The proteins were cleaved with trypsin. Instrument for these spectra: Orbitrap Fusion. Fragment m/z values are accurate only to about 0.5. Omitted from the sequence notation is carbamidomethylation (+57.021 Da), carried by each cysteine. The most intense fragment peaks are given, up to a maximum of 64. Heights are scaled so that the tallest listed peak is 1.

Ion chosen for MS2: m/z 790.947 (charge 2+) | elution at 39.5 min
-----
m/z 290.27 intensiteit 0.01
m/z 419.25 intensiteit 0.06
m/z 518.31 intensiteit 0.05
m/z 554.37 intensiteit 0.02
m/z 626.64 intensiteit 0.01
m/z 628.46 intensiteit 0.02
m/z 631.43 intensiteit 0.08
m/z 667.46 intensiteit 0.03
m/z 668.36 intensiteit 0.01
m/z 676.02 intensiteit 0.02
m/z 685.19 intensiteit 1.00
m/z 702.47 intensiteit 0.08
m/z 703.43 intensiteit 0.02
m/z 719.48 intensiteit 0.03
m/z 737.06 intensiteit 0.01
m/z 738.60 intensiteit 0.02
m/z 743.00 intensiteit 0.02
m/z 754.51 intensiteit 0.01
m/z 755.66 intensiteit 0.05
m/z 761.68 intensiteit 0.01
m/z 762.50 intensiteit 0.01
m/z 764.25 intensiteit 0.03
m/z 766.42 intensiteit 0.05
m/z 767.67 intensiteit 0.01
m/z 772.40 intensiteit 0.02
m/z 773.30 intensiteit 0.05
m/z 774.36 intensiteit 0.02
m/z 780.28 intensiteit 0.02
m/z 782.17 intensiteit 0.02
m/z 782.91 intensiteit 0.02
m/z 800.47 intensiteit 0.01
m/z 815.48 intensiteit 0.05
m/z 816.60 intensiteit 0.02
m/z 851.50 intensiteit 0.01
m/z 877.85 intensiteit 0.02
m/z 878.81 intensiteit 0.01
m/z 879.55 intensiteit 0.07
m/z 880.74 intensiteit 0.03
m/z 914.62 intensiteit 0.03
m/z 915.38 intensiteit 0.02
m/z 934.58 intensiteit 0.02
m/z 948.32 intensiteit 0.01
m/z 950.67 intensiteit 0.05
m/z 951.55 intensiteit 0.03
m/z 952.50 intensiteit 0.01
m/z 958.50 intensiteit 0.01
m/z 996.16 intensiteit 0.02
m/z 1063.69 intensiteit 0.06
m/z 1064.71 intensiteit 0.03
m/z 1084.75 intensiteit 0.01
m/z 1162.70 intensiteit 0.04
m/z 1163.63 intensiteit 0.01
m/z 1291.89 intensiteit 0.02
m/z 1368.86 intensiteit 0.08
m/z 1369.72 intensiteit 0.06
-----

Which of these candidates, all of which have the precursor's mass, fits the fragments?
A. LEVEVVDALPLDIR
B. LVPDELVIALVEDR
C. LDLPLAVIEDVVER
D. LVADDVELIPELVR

(B)

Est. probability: 0.99
Labelled peaks: 419.25 is y3, 518.31 is y4, 631.43 is y5, 667.46 is b6, 668.36 is b6 M+1, 676.02 is y12-18^2+, 685.19 is y12^2+, 702.47 is y6, 703.43 is y6 M+1, 766.42 is b7, 782.17 is prec-18^2+, 815.48 is y7, 816.60 is y7 M+1, 879.55 is b8, 880.74 is b8 M+1, 914.62 is y8, 950.67 is b9, 951.55 is b9 M+1, 1063.69 is b10, 1064.71 is b10 M+1, 1162.70 is b11, 1163.63 is b11 M+1, 1291.89 is b12, 1368.86 is y12, 1369.72 is y12 M+1